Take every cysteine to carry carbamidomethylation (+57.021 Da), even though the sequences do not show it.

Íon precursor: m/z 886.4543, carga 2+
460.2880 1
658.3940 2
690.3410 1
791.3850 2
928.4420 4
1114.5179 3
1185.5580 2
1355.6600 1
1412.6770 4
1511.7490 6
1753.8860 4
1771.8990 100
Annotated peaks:
m/z 460.2880: y4+
m/z 690.3410: y6+
m/z 791.3850: y7+
m/z 928.4420: y8+
m/z 1114.5179: y9+
m/z 1185.5580: y10+
m/z 1355.6600: y12+
m/z 1412.6770: y13+
m/z 1511.7490: y14+
m/z 658.3940: b7+
m/z 1771.8990: precursor+
Putative peptide: LFVGGLAWHTDDATLR
Confidence: 99%
Next best: none
Modified residues: none; Molecular formula: C81H122N22O23; Mass error: -6.4 ppm; Backbone bonds with an ion: 9 of 15; Residues whose order the peaks leave open: L1-F2, G5-L6, A13-R16

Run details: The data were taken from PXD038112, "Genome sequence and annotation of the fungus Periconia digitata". The biological source of the sample is Periconia digitata. Proteomic data were generated to support genome annotation of the fungus Periconia digitata, grown in several liquid media. Mycelium proteins were extracted sequentially with different buffers and analysed by LC-MS/MS. Digestion protease: trypsin. What were the spectra measured on? timsTOF Pro.